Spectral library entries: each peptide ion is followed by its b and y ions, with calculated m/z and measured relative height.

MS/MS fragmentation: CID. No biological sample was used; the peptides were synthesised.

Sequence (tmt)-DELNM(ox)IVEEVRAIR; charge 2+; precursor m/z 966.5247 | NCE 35
345.197;0.06 "b1"
359.240;0.06 "y3"
474.240;0.03 "b2"
515.341;0.03 "y4"
542.827;0.03 "y9^2"
587.324;0.10 "b3"
614.410;0.13 "y5"
673.366;0.03 "y11^2"
701.367;0.10 "b4"
729.909;0.06 "y12^2"
743.452;0.26 "y6"
787.408;0.06 "b11^2"
794.430;1.00 "y13^2"
822.927;0.13 "b12^2"
848.402;0.10 "b5"
872.495;0.16 "y7"
879.469;0.13 "b13^2"
1060.555;0.06 "b7"
1084.647;0.03 "y9"
1189.597;0.13 "b8"
1318.640;0.23 "b9"
1345.726;0.03 "y11"
1458.810;0.06 "y12"
1573.809;0.10 "b11"
1587.852;0.03 "y13"
1757.931;0.10 "b13"

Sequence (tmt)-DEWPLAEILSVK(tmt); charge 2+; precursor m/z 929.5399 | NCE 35
345.197;0.21 "b1"
376.276;0.35 "y1"
474.240;0.57 "b2"
475.344;0.19 "y2"
562.376;0.31 "y3"
660.319;0.59 "b3"
675.460;0.26 "y4"
692.924;0.04 "y10^2"
757.372;0.09 "b4"
788.544;0.23 "y5"
870.456;0.25 "b5"
917.587;0.12 "y6"
941.493;0.14 "b6"
988.624;0.20 "y7"
1070.536;0.34 "b7"
1101.708;0.09 "y8"
1183.620;0.20 "b8"
1198.761;1.00 "y9"
1296.704;0.20 "b9"
1383.736;0.07 "b10"
1384.840;0.26 "y10"
1482.804;0.02 "b11"
1513.883;0.08 "y11"

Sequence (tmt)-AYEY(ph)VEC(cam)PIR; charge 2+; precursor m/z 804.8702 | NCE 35
288.203;0.01 "y2"
301.207;0.21 "b1"
385.256;0.23 "y3"
464.271;0.18 "b2"
545.286;1.00 "y4"
593.313;0.37 "b3"
654.770;0.01 "y9^2"
674.329;0.11 "y5"
773.397;0.43 "y6"
836.343;0.16 "b4"
935.411;0.23 "b5"
1016.427;0.28 "y7"
1064.454;0.91 "b6"
1145.470;0.20 "y8"
1224.485;0.37 "b7"
1308.533;0.40 "y9"
1321.537;0.01 "b8"
1434.621;0.24 "b9"

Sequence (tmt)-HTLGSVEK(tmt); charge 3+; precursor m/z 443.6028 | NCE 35
234.642;0.01 "b2^2"
253.163;0.02 "y2^2"
291.184;0.07 "b3^2"
302.697;0.12 "y3^2"
319.695;0.13 "b4^2"
346.213;0.03 "y4^2"
363.211;0.30 "b5^2"
367.229;0.03 "b1"
374.724;0.04 "y5^2"
376.276;0.37 "y1"
412.745;0.39 "b6^2"
431.266;0.24 "y6^2"
468.277;0.13 "b2"
477.266;0.40 "b7^2"
481.790;0.01 "y7^2"
505.318;1.00 "y2"
581.361;0.13 "b3"
604.387;0.11 "y3"
638.382;0.08 "b4"
691.419;0.03 "y4"
725.414;0.09 "b5"
748.440;0.11 "y5"
824.483;0.02 "b6"

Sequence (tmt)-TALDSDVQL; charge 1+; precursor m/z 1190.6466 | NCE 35
402.255;0.05 "b2"
515.339;0.07 "b3"
630.366;0.49 "b4"
717.398;0.07 "b5"
832.425;1.00 "b6"
931.493;0.53 "b7"
1059.552;0.68 "b8"

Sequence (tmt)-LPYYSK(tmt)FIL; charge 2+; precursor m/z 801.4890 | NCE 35
343.254;0.37 "b1"
440.307;0.02 "b2"
603.370;0.03 "b3"
605.865;0.09 "b6^2"
630.365;0.05 "y8^2"
679.400;0.32 "b7^2"
735.942;0.46 "b8^2"
749.512;0.03 "y4"
766.434;0.07 "b4"
836.544;0.07 "y5"
853.466;0.02 "b5"
999.608;0.07 "y6"
1162.671;0.02 "y7"
1259.724;1.00 "y8"

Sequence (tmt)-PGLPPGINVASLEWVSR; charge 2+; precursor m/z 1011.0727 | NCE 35
384.244;0.19 "b2"
497.328;0.49 "b3"
547.299;0.07 "y4"
594.381;0.02 "b4"
676.341;0.02 "y5"
714.386;0.02 "y13^2"
748.456;0.03 "b6"
762.912;0.31 "y14^2"
789.425;0.02 "y6"
861.540;0.04 "b7"
876.457;0.06 "y7"
947.495;0.09 "y8"
975.582;0.03 "b8"
1046.563;0.03 "y9"
1074.651;0.03 "b9"
1145.688;0.03 "b10"
1160.606;0.07 "y10"
1232.720;0.02 "b11"
1273.690;0.02 "y11"
1330.711;0.09 "y12"
1345.804;0.02 "b12"
1427.764;0.12 "y13"
1474.847;0.07 "b13"
1524.817;1.00 "y14"
1637.901;0.02 "y15"
1694.922;0.02 "y16"
1847.026;0.02 "b16"

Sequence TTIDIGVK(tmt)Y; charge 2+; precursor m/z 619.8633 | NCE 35
203.103;0.01 "b2"
431.214;0.09 "b4"
462.274;0.01 "y6^2"
518.816;0.10 "y7^2"
529.326;1.00 "b8^2"
539.339;0.36 "y2"
544.298;0.18 "b5"
601.319;0.09 "b6"
638.407;0.11 "y3"
695.429;0.57 "y4"
700.388;0.15 "b7"
808.513;0.08 "y5"
923.540;0.11 "y6"
1036.624;0.02 "y7"

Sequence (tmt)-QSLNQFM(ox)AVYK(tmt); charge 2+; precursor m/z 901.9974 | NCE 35
376.276;0.33 "y1"
539.339;1.00 "y2"
638.407;0.33 "y3"
672.388;0.33 "b4"
709.445;0.33 "y4"
800.446;0.67 "b5"
947.515;0.33 "b6"
1264.656;0.33 "b9"

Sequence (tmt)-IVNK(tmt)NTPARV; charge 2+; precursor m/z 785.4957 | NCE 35
343.254;0.25 "b1"
442.323;0.26 "b2"
507.816;0.02 "y7^2"
514.337;0.05 "b5^2"
543.325;0.10 "y5"
556.366;0.09 "b3"
564.838;0.17 "y8^2"
613.387;0.03 "b7^2"
614.372;0.13 "y9^2"
648.906;0.13 "b8^2"
657.368;0.21 "y6"
726.956;1.00 "b9^2"
913.624;0.09 "b4"
1014.626;0.08 "y7"
1027.666;0.15 "b5"
1128.669;0.46 "y8"
1227.737;0.39 "y9"
1296.804;0.05 "b8"

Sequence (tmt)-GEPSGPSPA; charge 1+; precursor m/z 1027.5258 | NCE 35
287.192;0.01 "b1"
371.193;0.02 "y4"
416.234;0.56 "b2"
428.214;0.03 "y5"
513.287;0.06 "b3"
515.246;0.02 "y6"
600.319;0.30 "b4"
612.299;0.84 "y7"
657.341;0.42 "b5"
741.341;0.04 "y8"
754.393;0.07 "b6"
841.425;1.00 "b7"
938.478;0.10 "b8"

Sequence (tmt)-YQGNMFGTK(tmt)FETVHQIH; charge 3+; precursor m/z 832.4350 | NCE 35
269.161;0.01 "y2"
397.219;0.01 "y3"
534.278;0.03 "y4"
692.357;0.02 "b4"
734.394;0.09 "y6"
734.909;0.02 "y10^2"
743.400;1.00 "b9^2"
763.420;0.04 "y11^2"
816.934;0.09 "b10^2"
881.455;0.06 "b11^2"
931.979;0.15 "b12^2"
959.496;0.02 "y14^2"
970.465;0.02 "b6"
981.513;0.41 "b13^2"
1010.505;0.01 "y8"
1027.487;0.02 "b7"
1050.043;0.23 "b14^2"
1052.036;0.02 "y16^2"
1114.072;0.31 "b15^2"
1170.614;0.32 "b16^2"